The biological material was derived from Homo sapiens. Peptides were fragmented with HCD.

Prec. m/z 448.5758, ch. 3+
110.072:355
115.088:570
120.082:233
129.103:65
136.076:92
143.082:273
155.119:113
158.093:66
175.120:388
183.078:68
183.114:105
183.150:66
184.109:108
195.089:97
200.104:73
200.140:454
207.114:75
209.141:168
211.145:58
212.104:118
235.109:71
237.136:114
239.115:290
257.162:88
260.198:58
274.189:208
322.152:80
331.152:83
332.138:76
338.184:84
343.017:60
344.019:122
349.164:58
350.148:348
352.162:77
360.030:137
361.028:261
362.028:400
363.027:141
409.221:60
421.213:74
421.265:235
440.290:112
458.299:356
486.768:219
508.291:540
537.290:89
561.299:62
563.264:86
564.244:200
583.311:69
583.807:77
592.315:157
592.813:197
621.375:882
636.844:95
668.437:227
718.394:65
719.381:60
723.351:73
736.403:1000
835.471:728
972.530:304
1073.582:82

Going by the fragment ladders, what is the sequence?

The precursor m/z of 448.5758 at charge 3+ translates to a neutral mass of 1342.706 Da.

We read the y series from the C-terminus, starting from water plus a proton (19.018):
y1 175.120: +156.102 = R
y2 274.189: +99.069 = V
y4 508.291: +234.102 = tentatively A + Y, or F + S, or H + P, order unknown
y5 621.375: +113.084 = L/I
y6 736.403: +115.028 = D
y7 835.471: +99.068 = V
y8 972.530: +137.059 = H
y9 1073.582: +101.052 = T
Taking the last y ion from MH+ leaves 270.13 = tentatively N + R, order unknown

b series from the N-terminal end, starting value H+ (1.007):
b2 143.082: +142.075 = a gap consistent with A + A
b(n) 723.351: +580.269 = an unassigned stretch

b 143.082 plus y 1073.582 differs from the neutral mass plus two protons by 128.06 = Q

These steps get as far as [gap 142.075]QTHVDL[gap 234.102]VR, leaving the gaps open. Leu and Ile weigh the same, so both are written L.

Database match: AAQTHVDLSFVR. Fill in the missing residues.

AA weighs 142.074, for the gap of 142.075.
SF weighs 234.100, for the gap of 234.102.
The peptide's calculated mass is 1342.699 Da.

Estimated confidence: 99%
Interpreted peaks:
mz,ion
110.072,H immonium
115.088,a2
120.082,F immonium
143.082,b2
158.093,y1-NH3
175.120,y1
200.104,internal AQ
207.114,internal SF-CO
209.141,internal HV-CO
235.109,internal SF
237.136,internal HV
239.115,internal TH
257.162,y2-NH3
274.189,y2
338.184,internal THV
352.162,internal HVD
486.768,y8++
508.291,y4
537.290,y9++
592.315,y10-H2O++
592.813,y10-NH3++
621.375,y5
636.844,y11++
718.394,y6-H2O
719.381,y6-NH3
723.351,b7
736.403,y6
835.471,y7
972.530,y8
1073.582,y9